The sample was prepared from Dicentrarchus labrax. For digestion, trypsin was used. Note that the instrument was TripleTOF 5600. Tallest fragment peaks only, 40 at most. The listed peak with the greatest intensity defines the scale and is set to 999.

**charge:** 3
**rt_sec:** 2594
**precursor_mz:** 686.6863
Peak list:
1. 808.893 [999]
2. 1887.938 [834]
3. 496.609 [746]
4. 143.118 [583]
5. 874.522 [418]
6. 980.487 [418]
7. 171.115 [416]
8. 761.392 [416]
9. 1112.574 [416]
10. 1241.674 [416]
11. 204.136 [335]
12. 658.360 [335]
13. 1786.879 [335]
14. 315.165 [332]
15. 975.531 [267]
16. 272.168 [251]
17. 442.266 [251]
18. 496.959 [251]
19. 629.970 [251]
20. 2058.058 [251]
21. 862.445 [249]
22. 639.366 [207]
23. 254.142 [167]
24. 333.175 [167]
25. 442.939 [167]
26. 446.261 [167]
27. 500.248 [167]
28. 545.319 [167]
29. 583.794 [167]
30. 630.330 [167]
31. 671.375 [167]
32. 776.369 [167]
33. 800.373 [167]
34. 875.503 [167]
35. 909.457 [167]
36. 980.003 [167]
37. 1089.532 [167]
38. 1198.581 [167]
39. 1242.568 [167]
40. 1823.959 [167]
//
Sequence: VATGIM[Oxidation]DLEHTITDVIEGK (very strong, 99%)
Modified residues: oxidation on M6; Chemical formula: C88H148N22O32S; Theoretical neutral mass: 2057.0351 Da; Error: +1.0 ppm; Explained intensity: 50%; Backbone bonds with an ion: 11 of 18; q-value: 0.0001; From protein: Titin (A0A8P4FY84); Location: 6269-6287; Species: Dicentrarchus labrax
Ions assigned:
  143.12 a2
  171.12 b2
  204.14 y2
  315.17 y3-H2O
  333.18 y3
  442.27 b5
  446.26 y4
  545.32 y5
  761.39 y7
  800.37 y14-NH3++
  808.89 y14++
  975.53 y9
  980.00 y18++
  1112.57 y10
  1786.88 y16
  1887.94 y17